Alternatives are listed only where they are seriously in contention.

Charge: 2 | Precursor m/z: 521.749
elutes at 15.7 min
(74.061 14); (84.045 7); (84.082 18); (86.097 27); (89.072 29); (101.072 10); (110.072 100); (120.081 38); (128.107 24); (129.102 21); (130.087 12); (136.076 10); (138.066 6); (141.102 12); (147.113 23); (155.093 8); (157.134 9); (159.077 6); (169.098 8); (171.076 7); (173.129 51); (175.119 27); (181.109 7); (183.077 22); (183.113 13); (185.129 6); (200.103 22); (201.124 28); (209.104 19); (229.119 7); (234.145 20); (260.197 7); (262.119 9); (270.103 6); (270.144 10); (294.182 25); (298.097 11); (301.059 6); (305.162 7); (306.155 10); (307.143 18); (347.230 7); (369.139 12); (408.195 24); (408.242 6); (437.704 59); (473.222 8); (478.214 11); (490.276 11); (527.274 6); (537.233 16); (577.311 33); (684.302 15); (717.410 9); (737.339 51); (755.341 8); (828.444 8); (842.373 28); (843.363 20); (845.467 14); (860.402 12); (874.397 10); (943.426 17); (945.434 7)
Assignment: VTSAFETC[+57.0215]K, probability 0.99
Modifications: carbamidomethylation on C8 | Calculated mass: 1041.4801 Da | Bonds covered: 8 of 8 | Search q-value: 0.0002 | Observed mass: 1041.483 Da
Marked peaks: 74.061 -> imm(T); 84.045 -> imm(E-H2O); 84.082 -> imm(K-NH3); 120.081 -> imm(F); 129.102 -> y1-H2O+; 130.087 -> y1-NH3+; 147.113 -> y1+; 173.129 -> a2+; 183.113 -> b2-H2O+; 201.124 -> b2+; 270.144 -> b3-H2O+; 307.143 -> y2+; 408.195 -> y3+; 537.233 -> y4+; 684.302 -> y5+; 737.339 -> y6-H2O+; 755.341 -> y6+; 842.373 -> y7+; 943.426 -> y8+

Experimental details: The peptides come from proteins digested with trypsin. Note that fragmentation was by HCD.